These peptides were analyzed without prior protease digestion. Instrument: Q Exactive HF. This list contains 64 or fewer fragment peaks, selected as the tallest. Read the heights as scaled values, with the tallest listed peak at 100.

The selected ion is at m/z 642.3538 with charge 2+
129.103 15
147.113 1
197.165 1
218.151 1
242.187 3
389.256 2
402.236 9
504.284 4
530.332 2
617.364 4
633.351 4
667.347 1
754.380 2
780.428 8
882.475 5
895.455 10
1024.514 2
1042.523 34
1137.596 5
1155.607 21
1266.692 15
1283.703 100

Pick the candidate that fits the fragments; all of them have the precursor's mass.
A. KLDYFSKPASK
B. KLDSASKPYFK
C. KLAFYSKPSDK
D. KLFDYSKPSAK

KLFDYSKPSAK (D).

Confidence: 99%
Assigned peaks: y1-H2O at 129.103; y1 at 147.113; y2 at 218.151; b2 at 242.187; b3 at 389.256; y4 at 402.236; b4 at 504.284; y5 at 530.332; y6 at 617.364; precursor-H2O^2 at 633.351; b5 at 667.347; b6 at 754.380; y7 at 780.428; b7 at 882.475; y8 at 895.455; y9-H2O at 1024.514; y9 at 1042.523; b10 at 1137.596; y10 at 1155.607; precursor at 1283.703